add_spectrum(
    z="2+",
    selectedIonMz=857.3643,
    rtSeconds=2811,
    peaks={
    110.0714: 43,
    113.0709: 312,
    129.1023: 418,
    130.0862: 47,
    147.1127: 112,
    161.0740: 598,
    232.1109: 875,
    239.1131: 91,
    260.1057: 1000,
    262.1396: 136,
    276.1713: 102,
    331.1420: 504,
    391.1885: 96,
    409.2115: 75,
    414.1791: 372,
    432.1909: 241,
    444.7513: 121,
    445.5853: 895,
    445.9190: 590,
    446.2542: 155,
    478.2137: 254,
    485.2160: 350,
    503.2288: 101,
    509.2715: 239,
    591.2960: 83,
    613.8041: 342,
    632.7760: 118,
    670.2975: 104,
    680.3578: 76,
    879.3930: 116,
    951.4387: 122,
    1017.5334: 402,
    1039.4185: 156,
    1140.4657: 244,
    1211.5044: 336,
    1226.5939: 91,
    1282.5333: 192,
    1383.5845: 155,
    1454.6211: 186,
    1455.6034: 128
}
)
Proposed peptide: [Carbamidomethyl]-MAATAATC[Carbamidomethyl]C[Carbamidomethyl]QLSEDK
How sure: 0.70
Precursor neutral mass: 1712.714 Da
Identified fragments: {"129.10": "y1-18", "130.09": "y1-17", "147.11": "y1", "161.07": "a1", "232.11": "a2", "260.11": "b2", "262.14": "y2", "331.14": "b3", "414.18": "b4-18", "432.19": "b4", "478.21": "y4", "485.22": "b5-18", "503.23": "b5", "591.30": "y5", "632.78": "y11-18^2", "879.39": "y7", "1039.42": "y8", "1140.47": "y9", "1211.50": "y10", "1282.53": "y11", "1383.58": "y12", "1454.62": "y13"}

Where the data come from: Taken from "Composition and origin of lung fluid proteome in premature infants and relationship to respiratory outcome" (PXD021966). Source organism: Homo sapiens. Conditions of this sample: material: blood plasma; clinical group: intubated premature infant with lung injury. The proteins had been digested by trypsin. Fragmentation: HCD; instrument: Q Exactive.